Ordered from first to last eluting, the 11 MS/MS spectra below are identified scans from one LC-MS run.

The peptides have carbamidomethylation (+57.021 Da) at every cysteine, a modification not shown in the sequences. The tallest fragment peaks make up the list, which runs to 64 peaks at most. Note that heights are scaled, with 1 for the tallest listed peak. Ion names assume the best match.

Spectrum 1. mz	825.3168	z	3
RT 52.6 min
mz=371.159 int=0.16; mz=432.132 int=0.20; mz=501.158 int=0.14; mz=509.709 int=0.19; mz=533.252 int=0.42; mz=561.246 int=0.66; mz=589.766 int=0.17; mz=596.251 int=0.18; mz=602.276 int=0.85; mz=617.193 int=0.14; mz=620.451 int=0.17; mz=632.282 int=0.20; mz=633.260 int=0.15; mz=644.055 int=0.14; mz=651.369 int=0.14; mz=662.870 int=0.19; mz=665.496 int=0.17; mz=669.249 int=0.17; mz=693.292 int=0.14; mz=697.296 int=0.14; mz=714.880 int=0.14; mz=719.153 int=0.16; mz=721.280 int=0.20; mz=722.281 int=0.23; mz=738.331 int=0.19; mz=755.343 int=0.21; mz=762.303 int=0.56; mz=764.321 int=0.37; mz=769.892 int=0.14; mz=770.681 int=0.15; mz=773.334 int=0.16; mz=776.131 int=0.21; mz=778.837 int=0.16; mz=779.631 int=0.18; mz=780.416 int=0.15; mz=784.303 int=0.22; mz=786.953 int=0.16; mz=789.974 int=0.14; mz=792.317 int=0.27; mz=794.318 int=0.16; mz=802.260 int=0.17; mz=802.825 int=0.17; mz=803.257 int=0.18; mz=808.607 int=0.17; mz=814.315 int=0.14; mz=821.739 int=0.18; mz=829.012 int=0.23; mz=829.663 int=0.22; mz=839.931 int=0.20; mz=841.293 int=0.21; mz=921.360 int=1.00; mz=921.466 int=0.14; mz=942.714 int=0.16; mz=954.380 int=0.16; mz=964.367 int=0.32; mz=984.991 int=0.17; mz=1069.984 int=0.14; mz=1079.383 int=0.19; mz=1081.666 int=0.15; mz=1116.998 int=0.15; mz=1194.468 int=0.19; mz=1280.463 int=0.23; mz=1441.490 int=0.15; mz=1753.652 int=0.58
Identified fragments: 432.132 -> int. NDSD, 533.252 -> a5, 561.246 -> b5, 602.276 -> y5, 721.280 -> b6, 762.303 -> y6, 764.321 -> a7, 792.317 -> b7, 921.360 -> b8, 964.367 -> y8, 1079.383 -> y9, 1194.468 -> b10, 1280.463 -> y11, 1753.652 -> y15
Candidate: WGM[+15.9949]GICAELCSNDSDCPNDEK [probable]
Calculated mass: 2472.9290 Da
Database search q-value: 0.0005

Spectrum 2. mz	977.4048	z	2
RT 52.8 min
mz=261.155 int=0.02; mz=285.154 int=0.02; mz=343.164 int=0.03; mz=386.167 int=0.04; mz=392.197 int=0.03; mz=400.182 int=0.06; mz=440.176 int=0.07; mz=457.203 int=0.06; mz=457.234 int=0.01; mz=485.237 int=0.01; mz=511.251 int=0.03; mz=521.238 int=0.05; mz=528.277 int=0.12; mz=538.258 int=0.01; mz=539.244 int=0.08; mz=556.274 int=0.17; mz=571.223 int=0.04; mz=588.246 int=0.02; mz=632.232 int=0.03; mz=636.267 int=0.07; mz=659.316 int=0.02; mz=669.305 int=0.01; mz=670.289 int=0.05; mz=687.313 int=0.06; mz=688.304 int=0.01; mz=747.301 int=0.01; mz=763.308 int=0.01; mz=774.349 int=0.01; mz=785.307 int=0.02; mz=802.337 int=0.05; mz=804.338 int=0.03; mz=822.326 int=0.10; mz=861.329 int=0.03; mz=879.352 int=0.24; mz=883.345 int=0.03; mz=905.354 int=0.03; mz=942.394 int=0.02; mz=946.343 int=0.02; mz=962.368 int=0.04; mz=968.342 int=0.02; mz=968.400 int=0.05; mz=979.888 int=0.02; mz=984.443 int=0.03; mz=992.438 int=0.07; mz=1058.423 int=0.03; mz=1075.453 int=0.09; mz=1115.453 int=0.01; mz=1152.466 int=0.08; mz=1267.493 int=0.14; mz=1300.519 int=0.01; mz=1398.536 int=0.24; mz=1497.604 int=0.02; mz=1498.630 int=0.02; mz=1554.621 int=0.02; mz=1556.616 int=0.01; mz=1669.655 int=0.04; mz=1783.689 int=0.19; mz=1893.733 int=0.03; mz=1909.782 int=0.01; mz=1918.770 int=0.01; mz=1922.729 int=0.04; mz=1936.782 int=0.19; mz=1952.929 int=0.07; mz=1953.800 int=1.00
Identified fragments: 261.155 -> y2, 285.154 -> b3, 386.167 -> int. VNDG, 392.197 -> y3, 400.182 -> b4, 440.176 -> b5-NH3, 457.203 -> b5, 521.238 -> y4, 528.277 -> a6, 538.258 -> b6-H2O, 539.244 -> b6-NH3, 556.274 -> b6, 636.267 -> y5, 659.316 -> a7, 669.305 -> b7-H2O, 670.289 -> b7-NH3, 687.313 -> b7, 747.301 -> y6-H2O, 774.349 -> a8, 785.307 -> b8-NH3, 802.337 -> b8, 822.326 -> y7, 879.352 -> y8, 883.345 -> y16-H2O++, 962.368 -> b9, 968.400 -> prec-H2O++, 992.438 -> y9, 1058.423 -> b10-NH3, 1075.453 -> b10, 1115.453 -> b11-NH3, 1152.466 -> y10, 1267.493 -> y11, 1300.519 -> b13-H2O, 1398.536 -> y12, 1497.604 -> y13, 1554.621 -> y14, 1669.655 -> y15, 1783.689 -> y16, 1953.800 -> prec
Candidate: AVNDGVMDCLGGEDEMNK [confident]
Calculated mass: 1952.7914 Da
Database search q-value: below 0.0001

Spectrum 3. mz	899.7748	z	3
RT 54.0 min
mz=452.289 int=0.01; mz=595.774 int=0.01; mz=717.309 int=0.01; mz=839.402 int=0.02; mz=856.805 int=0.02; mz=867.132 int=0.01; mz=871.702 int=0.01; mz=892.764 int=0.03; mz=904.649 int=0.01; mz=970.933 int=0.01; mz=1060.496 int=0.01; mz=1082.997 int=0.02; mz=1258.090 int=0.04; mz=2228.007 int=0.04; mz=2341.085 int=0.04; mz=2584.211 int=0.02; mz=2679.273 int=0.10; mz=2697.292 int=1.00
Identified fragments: 452.289 -> b5-H2O, 595.774 -> y11++, 970.933 -> y17++, 1082.997 -> b19++, 2228.007 -> y19, 2341.085 -> y20, 2584.211 -> y23, 2697.292 -> prec
Candidate: LATALTWEHQNIEGSHDCTVSLSK [probable]
Calculated mass: 2696.2864 Da
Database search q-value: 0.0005

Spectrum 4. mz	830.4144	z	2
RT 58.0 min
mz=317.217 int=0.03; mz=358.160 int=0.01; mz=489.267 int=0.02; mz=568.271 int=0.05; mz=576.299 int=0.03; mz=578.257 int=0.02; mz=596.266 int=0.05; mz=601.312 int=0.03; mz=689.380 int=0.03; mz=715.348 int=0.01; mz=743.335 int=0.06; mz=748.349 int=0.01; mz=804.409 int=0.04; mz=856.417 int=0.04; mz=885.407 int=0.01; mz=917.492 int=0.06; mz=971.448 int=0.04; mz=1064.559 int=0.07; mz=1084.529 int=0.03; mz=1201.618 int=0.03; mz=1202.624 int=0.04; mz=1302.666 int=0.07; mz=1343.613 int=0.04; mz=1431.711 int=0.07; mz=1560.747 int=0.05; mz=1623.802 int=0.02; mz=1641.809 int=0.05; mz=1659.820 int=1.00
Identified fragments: 317.217 -> y3, 358.160 -> b3, 489.267 -> y5, 568.271 -> a5, 576.299 -> y6, 578.257 -> b5-H2O, 596.266 -> b5, 601.312 -> y11++, 689.380 -> y7, 743.335 -> b6, 748.349 -> b14-H2O++, 804.409 -> y8, 856.417 -> b7, 917.492 -> y9, 971.448 -> b8, 1064.559 -> y10, 1084.529 -> b9, 1201.618 -> y11, 1202.624 -> y11 13C, 1302.666 -> y12, 1343.613 -> b12, 1431.711 -> y13, 1560.747 -> y14, 1659.820 -> prec
Candidate: VEETHFIDLSGDIGK [confident]
Calculated mass: 1658.8152 Da
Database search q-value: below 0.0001

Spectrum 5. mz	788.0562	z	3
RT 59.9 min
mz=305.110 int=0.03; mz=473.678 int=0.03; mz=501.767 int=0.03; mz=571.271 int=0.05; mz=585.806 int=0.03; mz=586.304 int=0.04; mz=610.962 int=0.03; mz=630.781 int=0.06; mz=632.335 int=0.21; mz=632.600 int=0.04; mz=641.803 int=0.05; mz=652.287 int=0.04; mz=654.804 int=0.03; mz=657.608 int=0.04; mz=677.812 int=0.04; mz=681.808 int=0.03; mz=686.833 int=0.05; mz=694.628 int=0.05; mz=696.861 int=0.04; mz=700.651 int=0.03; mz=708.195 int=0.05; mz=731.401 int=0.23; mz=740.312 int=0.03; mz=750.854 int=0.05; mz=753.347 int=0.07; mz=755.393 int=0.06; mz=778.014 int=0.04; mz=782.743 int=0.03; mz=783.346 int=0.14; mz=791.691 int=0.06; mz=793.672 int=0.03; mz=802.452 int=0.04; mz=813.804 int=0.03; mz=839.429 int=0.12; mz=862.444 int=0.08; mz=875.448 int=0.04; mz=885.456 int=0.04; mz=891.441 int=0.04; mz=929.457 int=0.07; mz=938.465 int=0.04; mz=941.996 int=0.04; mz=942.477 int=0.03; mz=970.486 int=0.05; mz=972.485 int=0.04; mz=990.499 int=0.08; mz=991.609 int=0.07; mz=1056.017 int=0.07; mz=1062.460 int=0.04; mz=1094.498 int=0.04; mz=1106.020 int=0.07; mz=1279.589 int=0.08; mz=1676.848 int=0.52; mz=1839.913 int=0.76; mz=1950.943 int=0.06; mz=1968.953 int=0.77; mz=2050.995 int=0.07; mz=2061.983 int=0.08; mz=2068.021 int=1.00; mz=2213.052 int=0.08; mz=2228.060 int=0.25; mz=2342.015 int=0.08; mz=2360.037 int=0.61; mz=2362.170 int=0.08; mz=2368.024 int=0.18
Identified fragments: 585.806 -> b11++, 586.304 -> b11++ 13C, 632.335 -> y5, 686.833 -> b13++, 731.401 -> y6, 750.854 -> b14++, 755.393 -> b7, 862.444 -> y7, 970.486 -> b9, 972.485 -> y8-H2O, 990.499 -> y8, 1279.589 -> y11
Candidate: APTKDELQSLSDSQMVELSQR [probable]
Calculated mass: 2361.1482 Da
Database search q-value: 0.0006

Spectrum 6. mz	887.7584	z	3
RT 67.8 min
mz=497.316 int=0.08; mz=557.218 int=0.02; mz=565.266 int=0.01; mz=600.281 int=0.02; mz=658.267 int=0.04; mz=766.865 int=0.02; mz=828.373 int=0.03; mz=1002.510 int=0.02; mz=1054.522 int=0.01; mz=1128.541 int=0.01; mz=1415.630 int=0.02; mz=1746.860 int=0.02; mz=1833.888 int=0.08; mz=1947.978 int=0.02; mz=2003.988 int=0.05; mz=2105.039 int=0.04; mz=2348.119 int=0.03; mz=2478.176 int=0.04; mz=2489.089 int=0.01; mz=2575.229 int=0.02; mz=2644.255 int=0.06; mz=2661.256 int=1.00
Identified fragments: 497.316 -> y4, 557.218 -> b5, 565.266 -> y10++, 658.267 -> b6, 828.373 -> b8, 1002.510 -> y20++, 1415.630 -> b15-H2O, 1746.860 -> y17, 1833.888 -> y18, 2003.988 -> y20, 2105.039 -> y21, 2348.119 -> y23, 2661.256 -> prec
Candidate: SPEDQTGISGGVASFVCQATGDPKPR [probable]
Calculated mass: 2660.2500 Da
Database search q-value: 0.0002

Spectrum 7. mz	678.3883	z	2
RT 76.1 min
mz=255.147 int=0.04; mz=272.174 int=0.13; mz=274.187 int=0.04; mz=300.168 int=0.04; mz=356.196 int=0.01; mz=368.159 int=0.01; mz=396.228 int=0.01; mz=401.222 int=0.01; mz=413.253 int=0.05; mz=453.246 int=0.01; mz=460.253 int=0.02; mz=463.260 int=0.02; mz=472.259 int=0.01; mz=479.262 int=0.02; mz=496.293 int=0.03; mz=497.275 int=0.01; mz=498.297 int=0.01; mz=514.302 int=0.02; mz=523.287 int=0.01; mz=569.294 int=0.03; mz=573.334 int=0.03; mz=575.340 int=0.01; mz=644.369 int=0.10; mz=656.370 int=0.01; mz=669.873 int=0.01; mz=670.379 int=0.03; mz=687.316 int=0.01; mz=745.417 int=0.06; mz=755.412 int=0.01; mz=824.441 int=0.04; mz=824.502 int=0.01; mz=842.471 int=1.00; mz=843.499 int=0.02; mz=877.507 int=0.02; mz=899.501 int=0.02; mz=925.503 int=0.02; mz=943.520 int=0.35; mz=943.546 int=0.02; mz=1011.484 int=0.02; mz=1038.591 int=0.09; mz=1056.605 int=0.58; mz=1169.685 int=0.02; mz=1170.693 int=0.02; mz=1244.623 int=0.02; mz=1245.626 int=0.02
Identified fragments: 272.174 -> a2, 274.187 -> y2, 300.168 -> b2, 413.253 -> b3, 460.253 -> y4, 463.260 -> y9-H2O++, 472.259 -> y9++, 496.293 -> b4-H2O, 514.302 -> b4, 569.294 -> int. PTALGE, 573.334 -> y5, 644.369 -> y6, 669.873 -> prec-NH3++, 745.417 -> y7, 842.471 -> y8, 925.503 -> y9-H2O, 943.520 -> y9, 1038.591 -> y10-H2O, 1056.605 -> y10, 1169.685 -> y11, 1170.693 -> y11 13C
Candidate: WILTPTALGEVR [confident]
Calculated mass: 1354.7609 Da
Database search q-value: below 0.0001

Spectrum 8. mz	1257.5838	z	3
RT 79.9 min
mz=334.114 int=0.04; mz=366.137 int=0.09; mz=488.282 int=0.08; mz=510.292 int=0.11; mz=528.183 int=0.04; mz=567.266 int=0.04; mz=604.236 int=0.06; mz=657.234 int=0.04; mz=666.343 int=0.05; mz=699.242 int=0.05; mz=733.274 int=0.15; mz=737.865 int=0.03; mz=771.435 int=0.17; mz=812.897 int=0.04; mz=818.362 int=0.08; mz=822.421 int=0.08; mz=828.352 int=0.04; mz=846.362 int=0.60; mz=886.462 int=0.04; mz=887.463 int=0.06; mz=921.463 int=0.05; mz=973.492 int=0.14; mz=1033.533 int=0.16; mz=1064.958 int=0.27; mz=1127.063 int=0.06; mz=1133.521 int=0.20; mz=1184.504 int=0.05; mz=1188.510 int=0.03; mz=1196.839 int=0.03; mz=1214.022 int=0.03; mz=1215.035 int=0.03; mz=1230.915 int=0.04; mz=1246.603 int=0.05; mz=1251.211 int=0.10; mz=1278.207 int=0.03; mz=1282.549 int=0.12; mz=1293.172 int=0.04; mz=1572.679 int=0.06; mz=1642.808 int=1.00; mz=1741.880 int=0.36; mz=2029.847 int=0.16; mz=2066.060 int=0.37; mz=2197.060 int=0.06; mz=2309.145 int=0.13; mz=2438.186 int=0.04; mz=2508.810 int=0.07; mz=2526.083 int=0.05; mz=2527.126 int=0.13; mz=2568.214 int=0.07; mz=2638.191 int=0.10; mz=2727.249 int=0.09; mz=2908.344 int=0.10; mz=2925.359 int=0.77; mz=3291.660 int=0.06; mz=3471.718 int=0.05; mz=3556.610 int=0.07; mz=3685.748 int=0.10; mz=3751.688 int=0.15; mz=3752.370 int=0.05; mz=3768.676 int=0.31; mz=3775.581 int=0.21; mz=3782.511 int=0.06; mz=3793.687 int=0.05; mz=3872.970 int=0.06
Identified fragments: 488.282 -> y5, 510.292 -> int. PAEVI, 567.266 -> y11++, 604.236 -> b6, 733.274 -> b7, 737.865 -> y14++, 771.435 -> y8, 812.897 -> y16-H2O++, 818.362 -> a8, 828.352 -> b8-H2O, 846.362 -> b8, 886.462 -> y9, 973.492 -> y10, 1033.533 -> y20++, 1133.521 -> y11, 1246.603 -> y12, 1642.808 -> y16, 1741.880 -> y17, 2029.847 -> b19, 2066.060 -> y20, 2309.145 -> y23, 2438.186 -> y24, 2638.191 -> b25, 2727.249 -> y26, 2908.344 -> y28-NH3, 2925.359 -> y28
Candidate: ESGWSGEIPTCEEGGEPQVVPAEVICSDPSVANGVK [probable]
Calculated mass: 3769.7087 Da
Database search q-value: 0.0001

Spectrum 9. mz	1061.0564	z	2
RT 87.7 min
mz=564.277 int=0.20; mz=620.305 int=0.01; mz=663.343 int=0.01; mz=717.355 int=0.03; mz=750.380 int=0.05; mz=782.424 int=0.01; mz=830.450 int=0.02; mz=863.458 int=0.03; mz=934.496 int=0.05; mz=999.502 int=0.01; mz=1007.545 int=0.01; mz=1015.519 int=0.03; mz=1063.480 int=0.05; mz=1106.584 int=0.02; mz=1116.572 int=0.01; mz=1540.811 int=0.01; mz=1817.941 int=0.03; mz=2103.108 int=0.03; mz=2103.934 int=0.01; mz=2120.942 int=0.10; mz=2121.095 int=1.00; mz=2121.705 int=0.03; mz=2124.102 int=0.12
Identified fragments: 564.277 -> y4, 663.343 -> y5, 717.355 -> b7, 750.380 -> y6, 863.458 -> y7, 934.496 -> y8, 1015.519 -> b10, 1106.584 -> y10, 1116.572 -> b11, 1540.811 -> b16-NH3, 1817.941 -> y17, 2121.095 -> prec
Candidate: VGFDGLQGQITAALSVPEYR [probable]
Calculated mass: 2120.0902 Da
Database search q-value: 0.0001

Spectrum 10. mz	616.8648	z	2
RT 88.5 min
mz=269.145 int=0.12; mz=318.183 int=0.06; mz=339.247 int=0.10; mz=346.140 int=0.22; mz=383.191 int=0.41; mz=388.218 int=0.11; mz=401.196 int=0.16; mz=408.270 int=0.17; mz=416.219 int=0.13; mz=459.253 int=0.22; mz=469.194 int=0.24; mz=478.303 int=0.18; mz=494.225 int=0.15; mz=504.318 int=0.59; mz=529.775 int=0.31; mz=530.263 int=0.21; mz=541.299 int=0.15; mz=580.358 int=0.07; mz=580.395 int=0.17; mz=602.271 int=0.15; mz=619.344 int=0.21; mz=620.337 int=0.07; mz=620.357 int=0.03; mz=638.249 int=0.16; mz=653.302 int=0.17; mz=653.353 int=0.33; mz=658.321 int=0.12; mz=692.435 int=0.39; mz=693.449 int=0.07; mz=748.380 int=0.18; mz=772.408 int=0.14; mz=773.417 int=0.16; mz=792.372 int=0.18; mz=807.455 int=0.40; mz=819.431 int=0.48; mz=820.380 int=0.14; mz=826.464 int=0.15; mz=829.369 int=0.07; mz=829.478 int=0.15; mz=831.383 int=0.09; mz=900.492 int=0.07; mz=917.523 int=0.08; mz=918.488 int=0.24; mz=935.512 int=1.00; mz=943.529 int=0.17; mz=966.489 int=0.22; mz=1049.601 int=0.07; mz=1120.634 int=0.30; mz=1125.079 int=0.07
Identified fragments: 459.253 -> y8-H2O++, 478.303 -> y4, 541.299 -> b5, 692.435 -> y6, 807.455 -> y7, 826.464 -> b8, 917.523 -> y8-H2O, 918.488 -> y8-NH3, 935.512 -> y8
Candidate: IAIQDITALFK [confident]
Calculated mass: 1231.7176 Da
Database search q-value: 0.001

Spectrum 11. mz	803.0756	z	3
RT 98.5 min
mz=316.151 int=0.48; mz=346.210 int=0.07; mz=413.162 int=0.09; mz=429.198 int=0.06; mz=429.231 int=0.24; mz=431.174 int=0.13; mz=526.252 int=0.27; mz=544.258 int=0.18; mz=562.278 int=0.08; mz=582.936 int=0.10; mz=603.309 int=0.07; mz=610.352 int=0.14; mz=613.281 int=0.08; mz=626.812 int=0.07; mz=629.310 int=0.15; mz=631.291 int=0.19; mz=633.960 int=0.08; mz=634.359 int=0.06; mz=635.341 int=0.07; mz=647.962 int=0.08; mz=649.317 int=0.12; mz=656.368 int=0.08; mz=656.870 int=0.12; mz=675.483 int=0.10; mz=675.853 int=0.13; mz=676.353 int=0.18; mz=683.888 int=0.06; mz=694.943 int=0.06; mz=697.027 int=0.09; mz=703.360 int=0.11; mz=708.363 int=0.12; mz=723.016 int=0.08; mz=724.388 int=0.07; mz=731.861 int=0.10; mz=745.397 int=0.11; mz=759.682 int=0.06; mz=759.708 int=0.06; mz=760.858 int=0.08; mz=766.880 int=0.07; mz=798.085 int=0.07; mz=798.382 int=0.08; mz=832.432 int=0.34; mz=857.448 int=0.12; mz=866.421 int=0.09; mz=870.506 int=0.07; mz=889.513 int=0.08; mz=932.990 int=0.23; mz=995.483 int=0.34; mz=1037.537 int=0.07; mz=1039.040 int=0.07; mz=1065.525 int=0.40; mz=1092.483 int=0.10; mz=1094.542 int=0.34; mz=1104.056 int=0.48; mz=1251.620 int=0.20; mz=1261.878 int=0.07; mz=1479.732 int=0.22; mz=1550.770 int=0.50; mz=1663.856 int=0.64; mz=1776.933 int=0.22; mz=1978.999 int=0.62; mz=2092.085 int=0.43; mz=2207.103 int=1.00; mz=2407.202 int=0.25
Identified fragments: 562.278 -> b10++, 613.281 -> b6-H2O, 631.291 -> b6, 766.880 -> y12-H2O++, 832.432 -> y6, 857.448 -> b8, 1104.056 -> y18++, 1550.770 -> y12, 1663.856 -> y13, 1776.933 -> y14, 2207.103 -> y18, 2407.202 -> prec
Candidate: VTNCGVLLEHPNLQRDWLSR [probable]
Calculated mass: 2406.2226 Da
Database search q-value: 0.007

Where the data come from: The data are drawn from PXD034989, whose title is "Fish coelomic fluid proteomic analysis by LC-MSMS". Protease used: trypsin. The instrument used was timsTOF Pro.